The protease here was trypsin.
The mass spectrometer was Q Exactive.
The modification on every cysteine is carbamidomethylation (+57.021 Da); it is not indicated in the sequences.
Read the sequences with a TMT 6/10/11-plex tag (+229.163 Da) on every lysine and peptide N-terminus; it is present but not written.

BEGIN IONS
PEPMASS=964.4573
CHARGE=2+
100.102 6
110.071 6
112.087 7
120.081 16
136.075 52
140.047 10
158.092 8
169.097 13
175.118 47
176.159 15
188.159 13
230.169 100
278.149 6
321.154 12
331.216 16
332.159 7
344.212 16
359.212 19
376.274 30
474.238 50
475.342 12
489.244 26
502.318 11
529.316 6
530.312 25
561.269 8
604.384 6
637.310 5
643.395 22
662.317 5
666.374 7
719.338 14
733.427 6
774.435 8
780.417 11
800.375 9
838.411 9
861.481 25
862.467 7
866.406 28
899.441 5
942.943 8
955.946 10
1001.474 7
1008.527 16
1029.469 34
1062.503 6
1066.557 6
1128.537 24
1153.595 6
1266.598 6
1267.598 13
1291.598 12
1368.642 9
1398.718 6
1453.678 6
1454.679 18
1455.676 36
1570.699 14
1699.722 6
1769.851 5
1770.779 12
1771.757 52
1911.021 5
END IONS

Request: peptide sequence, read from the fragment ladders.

Precursor record: m/z 964.4573 | charge 2+ | neutral mass 1926.900 Da.

y ions: C-terminus first, starting mass water plus a proton (19.018):
y1 175.118: +156.100 = R
y 637.310: +462.192 = an unassigned stretch
y 800.375: +163.065 = Y
y 899.441: +99.066 = V
y 1062.503: +163.062 = Y
y 1266.598: +204.095 = perhaps F + G (order unknown)
y 1454.679: +188.081 = perhaps G + M, or S + T (order unknown)
Subtract the last y ion from the whole peptide (MH+): 473.23 = perhaps D + E, after taking off the terminal +229.16 (order unknown)

b-ion series, N-terminus onward, starting at 1.007 (a proton):
b1 359.212: +358.205 = E with the terminal +229.16
b2 474.238: +115.026 = D
b3 561.269: +87.031 = S
b4 662.317: +101.048 = T
b5 719.338: +57.021 = G
b6 866.406: +147.068 = F
b7 1029.469: +163.063 = Y
b8 1128.537: +99.068 = V
b9 1291.598: +163.061 = Y

What the steps support is EDSTGFYVY[462.192 Da]R; they leave the rest open.

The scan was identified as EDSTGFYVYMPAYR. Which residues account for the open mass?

MPAY weighs 462.194, for the gap of 462.192.
The peptide's calculated mass is 1926.902 Da.

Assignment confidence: 0.99
Matched peaks: y1 +R 175.118; y5 637.310; y6 +Y 800.375; y7 +V 899.441; y8 +Y 1062.503; y10 +GF 1266.598; y12 +ST 1454.679; b1 +E 359.212; b2 +D 474.238; b3 +S 561.269; b4 +T 662.317; b5 +G 719.338; b6 +F 866.406; b7 +Y 1029.469; b8 +V 1128.537; b9 +Y 1291.598; y1-NH3 158.092; y2-NH3 321.154; y4-NH3 489.244; a1 331.216; a6 838.411; a7 1001.474; precursor-NH3++ 955.946; internal-PA 169.097; internal-PAY 332.159; imm(R-NH3) 112.087; imm(F) 120.081; imm(Y) 136.075; whole tag 230.169